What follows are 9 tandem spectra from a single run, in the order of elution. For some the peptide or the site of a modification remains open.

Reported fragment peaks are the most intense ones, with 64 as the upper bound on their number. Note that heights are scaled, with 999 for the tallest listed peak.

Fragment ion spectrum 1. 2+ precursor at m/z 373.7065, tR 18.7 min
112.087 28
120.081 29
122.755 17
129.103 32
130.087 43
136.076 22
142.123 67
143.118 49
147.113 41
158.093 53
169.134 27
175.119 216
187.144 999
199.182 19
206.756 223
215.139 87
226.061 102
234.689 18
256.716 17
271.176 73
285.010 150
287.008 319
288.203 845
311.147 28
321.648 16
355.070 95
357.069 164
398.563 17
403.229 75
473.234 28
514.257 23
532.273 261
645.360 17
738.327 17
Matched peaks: none
Hits: unassigned

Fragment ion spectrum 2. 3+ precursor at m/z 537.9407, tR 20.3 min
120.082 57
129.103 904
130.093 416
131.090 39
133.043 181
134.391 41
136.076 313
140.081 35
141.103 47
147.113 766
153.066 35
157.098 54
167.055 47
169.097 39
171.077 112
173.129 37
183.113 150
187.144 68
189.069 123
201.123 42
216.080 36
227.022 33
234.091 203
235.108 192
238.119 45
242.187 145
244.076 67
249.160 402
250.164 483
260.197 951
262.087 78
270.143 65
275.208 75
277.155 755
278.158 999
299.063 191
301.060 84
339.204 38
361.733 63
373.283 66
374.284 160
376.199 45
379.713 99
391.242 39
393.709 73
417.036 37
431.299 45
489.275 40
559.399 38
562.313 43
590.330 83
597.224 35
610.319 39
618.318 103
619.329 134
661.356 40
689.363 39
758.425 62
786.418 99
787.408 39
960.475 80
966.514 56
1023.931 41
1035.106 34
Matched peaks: none
Hits: unidentified

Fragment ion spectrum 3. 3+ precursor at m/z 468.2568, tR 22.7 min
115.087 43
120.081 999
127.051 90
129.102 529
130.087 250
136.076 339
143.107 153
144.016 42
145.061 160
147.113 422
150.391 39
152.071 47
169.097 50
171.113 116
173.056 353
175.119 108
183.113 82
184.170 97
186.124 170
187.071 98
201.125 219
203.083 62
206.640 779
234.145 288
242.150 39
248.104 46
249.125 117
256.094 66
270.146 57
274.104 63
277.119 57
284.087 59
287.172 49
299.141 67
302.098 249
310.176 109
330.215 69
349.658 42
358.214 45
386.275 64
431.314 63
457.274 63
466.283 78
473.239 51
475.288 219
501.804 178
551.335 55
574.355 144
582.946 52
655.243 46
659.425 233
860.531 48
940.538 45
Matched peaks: none
Hits: unidentified

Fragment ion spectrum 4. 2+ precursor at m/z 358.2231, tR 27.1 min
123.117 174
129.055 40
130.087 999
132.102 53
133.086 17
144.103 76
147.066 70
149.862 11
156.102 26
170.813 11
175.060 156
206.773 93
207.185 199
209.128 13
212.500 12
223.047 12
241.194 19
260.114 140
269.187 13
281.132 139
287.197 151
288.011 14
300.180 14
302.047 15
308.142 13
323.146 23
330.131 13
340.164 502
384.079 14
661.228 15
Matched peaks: none
Hits: none found

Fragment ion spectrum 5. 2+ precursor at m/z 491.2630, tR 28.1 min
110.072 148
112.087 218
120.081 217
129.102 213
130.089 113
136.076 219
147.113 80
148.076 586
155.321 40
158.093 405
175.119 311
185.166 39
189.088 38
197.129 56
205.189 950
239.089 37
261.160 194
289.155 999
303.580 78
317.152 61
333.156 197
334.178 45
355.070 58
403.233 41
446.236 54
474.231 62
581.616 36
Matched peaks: none
Hits: unidentified

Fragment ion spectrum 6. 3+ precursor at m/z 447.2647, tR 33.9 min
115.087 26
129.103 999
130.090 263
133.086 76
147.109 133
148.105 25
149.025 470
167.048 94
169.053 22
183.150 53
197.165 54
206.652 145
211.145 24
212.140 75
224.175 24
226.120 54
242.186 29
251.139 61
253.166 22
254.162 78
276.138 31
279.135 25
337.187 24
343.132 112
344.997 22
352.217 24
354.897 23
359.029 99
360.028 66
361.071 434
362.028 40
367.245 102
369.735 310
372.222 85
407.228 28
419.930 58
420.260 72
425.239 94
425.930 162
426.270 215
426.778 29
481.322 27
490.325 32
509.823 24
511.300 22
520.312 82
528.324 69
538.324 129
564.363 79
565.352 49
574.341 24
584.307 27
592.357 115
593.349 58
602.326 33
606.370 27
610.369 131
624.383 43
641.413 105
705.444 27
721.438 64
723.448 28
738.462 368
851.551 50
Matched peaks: none
Hits: none found

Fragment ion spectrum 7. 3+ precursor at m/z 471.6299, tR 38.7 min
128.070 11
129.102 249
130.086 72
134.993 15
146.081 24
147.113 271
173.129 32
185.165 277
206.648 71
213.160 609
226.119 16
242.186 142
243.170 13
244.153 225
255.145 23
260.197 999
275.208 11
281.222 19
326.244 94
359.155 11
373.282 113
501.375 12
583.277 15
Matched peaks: none
Hits: not identified

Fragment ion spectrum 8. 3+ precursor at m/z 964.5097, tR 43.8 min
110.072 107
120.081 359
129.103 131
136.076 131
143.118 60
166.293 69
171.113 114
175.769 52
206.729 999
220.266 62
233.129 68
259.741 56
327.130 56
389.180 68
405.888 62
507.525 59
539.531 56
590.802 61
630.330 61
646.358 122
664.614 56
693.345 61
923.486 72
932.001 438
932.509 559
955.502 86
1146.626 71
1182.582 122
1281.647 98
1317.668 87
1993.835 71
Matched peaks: none
Hits: no reliable match

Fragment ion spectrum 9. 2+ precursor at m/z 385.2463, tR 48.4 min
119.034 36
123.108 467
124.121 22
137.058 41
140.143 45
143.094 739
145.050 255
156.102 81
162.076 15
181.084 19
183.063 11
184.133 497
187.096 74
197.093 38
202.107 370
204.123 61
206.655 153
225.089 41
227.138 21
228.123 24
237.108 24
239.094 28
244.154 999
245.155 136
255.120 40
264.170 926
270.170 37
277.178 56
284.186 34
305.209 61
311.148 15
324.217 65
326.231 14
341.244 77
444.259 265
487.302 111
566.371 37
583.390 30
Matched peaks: none
Hits: no reliable match

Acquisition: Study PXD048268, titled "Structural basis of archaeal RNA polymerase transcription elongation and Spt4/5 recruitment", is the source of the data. The material is from Pyrococcus furiosus. The proteins had been digested by trypsin. The mass spectrometer was Q Exactive HF.